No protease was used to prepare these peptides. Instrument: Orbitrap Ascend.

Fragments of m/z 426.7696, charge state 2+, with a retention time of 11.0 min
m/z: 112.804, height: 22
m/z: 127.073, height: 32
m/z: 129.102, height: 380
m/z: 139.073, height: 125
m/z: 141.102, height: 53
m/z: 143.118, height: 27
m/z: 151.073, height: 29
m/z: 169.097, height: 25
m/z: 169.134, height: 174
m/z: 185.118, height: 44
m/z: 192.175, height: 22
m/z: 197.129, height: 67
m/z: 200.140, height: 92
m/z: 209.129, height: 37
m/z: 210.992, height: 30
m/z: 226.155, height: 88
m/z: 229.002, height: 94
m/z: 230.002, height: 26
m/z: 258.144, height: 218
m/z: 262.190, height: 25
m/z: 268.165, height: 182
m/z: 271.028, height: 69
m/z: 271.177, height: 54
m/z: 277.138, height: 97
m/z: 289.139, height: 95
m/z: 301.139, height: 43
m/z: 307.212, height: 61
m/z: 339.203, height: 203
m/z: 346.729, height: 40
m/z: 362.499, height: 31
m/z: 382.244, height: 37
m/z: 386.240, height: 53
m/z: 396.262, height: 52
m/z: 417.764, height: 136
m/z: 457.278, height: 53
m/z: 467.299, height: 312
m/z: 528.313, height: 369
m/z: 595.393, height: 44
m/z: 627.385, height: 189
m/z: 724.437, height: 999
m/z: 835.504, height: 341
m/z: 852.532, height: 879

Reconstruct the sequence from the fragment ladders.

Since the precursor at m/z 426.7696 has charge 2+, its neutral mass is 851.525 Da.

y series, read from the C-terminus, starting from water plus a proton (19.018):
y 258.144: +239.126 = unidentified residues
y 386.240: +128.096 = K
y 457.278: +71.038 = A
y 528.313: +71.035 = A
y 627.385: +99.072 = V
y 724.437: +97.052 = P
Last y ion to MH+: 128.09 = K

From a start of one proton (1.007), the b ions read from the N-terminal end:
b2 226.155: +225.148 = possibly K + P
b4 396.262: +170.107 = possibly A + V, or G + L/I
b5 467.299: +71.037 = A
b6 595.393: +128.094 = K
From the end of the b ladder to the whole peptide (MH+, less water): 239.13 = unidentified residues

Together the steps give KPVAAK(239.126 Da), with each open stretch written as its mass.

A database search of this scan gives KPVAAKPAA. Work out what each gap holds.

- PAA: calculated 239.127, observed 239.126
Calculated mass 851.523 Da; observed 851.525 Da.

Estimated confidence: confident
Interpreted peaks: {"141.10": "int. PA-CO", "169.10": "int. PA", "169.13": "int. PV-CO", "197.13": "int. PV", "200.14": "int. AK", "209.13": "b2-NH3", "226.16": "b2", "258.14": "y3", "268.17": "int. PVA", "271.18": "int. AAK", "307.21": "b3-H2O", "339.20": "int. PVAA", "346.73": "b7(2+)", "382.24": "b8(2+)", "386.24": "y4", "396.26": "b4", "417.76": "parent-H2O(2+)", "457.28": "y5", "467.30": "b5", "528.31": "y6", "595.39": "b6", "627.39": "y7", "724.44": "y8", "852.53": "parent"}